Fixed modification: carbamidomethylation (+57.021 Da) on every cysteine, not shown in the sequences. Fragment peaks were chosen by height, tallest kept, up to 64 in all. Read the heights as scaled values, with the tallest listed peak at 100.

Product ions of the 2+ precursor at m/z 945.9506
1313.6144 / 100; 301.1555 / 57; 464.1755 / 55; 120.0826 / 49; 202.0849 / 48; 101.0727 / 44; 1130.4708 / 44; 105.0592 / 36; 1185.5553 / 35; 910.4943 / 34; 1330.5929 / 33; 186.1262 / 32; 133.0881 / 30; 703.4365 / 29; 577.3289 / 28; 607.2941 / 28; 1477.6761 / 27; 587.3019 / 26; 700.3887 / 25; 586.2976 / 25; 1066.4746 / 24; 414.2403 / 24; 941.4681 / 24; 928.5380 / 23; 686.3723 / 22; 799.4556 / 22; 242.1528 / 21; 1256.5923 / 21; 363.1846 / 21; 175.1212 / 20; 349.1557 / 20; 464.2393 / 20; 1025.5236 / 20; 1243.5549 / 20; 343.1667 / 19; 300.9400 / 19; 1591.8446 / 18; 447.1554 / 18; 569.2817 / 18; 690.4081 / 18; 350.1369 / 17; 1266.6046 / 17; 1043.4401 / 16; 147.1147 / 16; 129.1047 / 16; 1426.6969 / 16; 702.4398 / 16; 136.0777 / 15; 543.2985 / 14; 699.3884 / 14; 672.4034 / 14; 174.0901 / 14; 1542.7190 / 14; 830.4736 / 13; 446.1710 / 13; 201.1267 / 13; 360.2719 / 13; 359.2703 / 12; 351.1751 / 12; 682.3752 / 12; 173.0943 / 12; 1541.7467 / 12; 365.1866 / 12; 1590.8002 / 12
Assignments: y1 at 147.1147; y3 at 351.1751; y6 at 607.2941; y9 at 1043.4401; y10 at 1130.4708; y11 at 1243.5549; y12 at 1330.5929; y13 at 1477.6761; b2 at 173.0943; b3 at 301.1555; b4 at 414.2403; y1-H2O at 129.1047; y2-H2O at 186.1262; y10-CH4SO at 1066.4746; b5-H2O at 543.2985; b11-H2O at 1266.6046; imm. Q at 101.0727; imm. F at 120.0826
Peptide: TAQLFSLSCFEGAQM(ox)GK [very high]
Chemical formula: C81H127N21O27S2
Monoisotopic mass: 1889.8652 Da
Bonds covered: 10 of 16
Residues whose order the peaks leave open: T1-A2, C9-E11, G12-Q14, M15-G16
Probable co-eluting peptide: NSFDIGACDGYIITGMR [z=2] - y1 at 175.1212; b2 at 202.0849; b3 at 349.1557; y3 at 363.1846; y6 at 690.4081; y8 at 910.4943; y9 at 1025.5236; y10 at 1185.5553; y11 at 1256.5923; y12 at 1313.6144; y13 at 1426.6969

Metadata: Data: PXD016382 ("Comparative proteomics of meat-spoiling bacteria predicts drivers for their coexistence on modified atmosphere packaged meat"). The sample: material: bacterial cells; medium: meat simulation medium; time: exponential growth phase. Enzyme used for proteolysis: trypsin. Precursors were fragmented using HCD; instrument: Q Exactive HF-X.